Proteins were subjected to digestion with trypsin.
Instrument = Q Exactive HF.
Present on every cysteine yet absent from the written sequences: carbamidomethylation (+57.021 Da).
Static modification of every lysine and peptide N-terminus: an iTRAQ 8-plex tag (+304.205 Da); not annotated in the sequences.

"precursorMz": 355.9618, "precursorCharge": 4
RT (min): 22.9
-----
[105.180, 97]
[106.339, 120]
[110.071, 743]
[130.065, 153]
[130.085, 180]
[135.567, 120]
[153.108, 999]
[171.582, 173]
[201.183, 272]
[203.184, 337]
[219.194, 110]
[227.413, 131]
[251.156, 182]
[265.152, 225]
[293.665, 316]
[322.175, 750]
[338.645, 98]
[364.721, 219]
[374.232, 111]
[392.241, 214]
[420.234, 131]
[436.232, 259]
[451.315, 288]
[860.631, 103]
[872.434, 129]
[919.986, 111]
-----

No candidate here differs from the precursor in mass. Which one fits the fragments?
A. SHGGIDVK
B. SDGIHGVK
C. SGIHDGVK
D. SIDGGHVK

It is A, SHGGIDVK. Matched b and y ions stand at 6 for A, 3 for B, 3 for C and 3 for D.

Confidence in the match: secure, 99%
Peak labels:
H immonium: 110.071
b2^2: 265.152
b3^2: 293.665
b4^2: 322.175
b1: 392.241
b6^2: 436.232
y1: 451.315